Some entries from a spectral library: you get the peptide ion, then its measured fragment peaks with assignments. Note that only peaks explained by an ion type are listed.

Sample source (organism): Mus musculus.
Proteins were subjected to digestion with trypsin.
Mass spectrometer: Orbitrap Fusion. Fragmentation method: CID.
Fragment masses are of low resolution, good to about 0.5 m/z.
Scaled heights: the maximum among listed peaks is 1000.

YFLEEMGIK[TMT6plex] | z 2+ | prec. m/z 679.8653
984.43; 187 b8 13C,
983.41; 414 b8,
965.60; 61 b8-H2O,
935.50; 144 y6,
871.32; 45 b7 13C,
870.29; 155 b7,
852.37; 48 b7-H2O,
814.34; 97 b6 13C,
813.29; 312 b6,
807.67; 43 y5 13C,
806.50; 169 y5,
795.36; 30 b6-H2O,
671.13; 208 precursor-H2O^2,
654.32; 30 a5,
554.28; 30 b4 13C,
553.27; 98 b4,
547.62; 96 y3 13C,
546.52; 708 y3,
525.11; 185 y7^2,
490.39; 58 y2 13C,
489.46; 251 y2,
424.35; 61 b3,
377.39; 120 y1 13C,
376.41; 1000 y1,
311.34; 92 b2,
283.31; 76 a2
Probability: 0.99

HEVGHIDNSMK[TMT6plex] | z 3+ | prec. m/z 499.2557
708.43; 370 y4,
679.86; 257 y10^2,
615.51; 379 y9^2,
594.37; 257 y3,
560.34; 386 b5,
507.47; 330 y2,
486.25; 332 b9-H2O^2,
468.96; 1000 y6^2,
452.14; 943 b8^2,
395.09; 645 b7^2
Probability: 0.99

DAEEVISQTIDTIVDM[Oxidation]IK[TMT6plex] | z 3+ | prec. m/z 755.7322
945.57; 255 b17^2 or y6-H2O,
936.47; 80 b17-H2O^2,
911.48; 91 y14^2,
889.17; 261 b16^2,
872.25; 142 b8,
851.42; 82 y5 13C,
850.45; 198 y5,
805.25; 799 y12^2,
744.20; 264 b7,
697.75; 330 y10^2,
658.39; 117 b6 13C,
657.35; 421 b6,
647.07; 118 y9^2,
637.40; 74 y3 13C,
636.35; 136 y3,
590.45; 104 y8^2,
545.30; 88 b5 13C,
544.24; 341 b5,
489.44; 313 y2,
445.27; 77 b4,
425.98; 139 y5^2,
376.43; 1000 y1 or y4^2
Probability: 0.99

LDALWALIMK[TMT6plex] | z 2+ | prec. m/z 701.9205
1028.49; 166 b9 13C,
1027.51; 268 b9,
991.56; 55 y6 13C,
990.61; 83 y6,
897.47; 213 b8 13C,
896.45; 492 b8,
878.48; 40 b8-H2O,
804.72; 269 y5,
784.43; 108 b7 13C,
783.38; 328 b7,
734.49; 70 y4 13C,
733.50; 236 y4,
692.84; 234 precursor-H2O^2,
671.39; 61 b6 13C,
670.37; 236 b6,
621.53; 103 y3 13C,
620.45; 489 y3,
599.42; 122 b5,
508.43; 166 y2 13C,
507.40; 1000 y2,
377.39; 98 y1 13C,
376.42; 643 y1
Probability: 0.99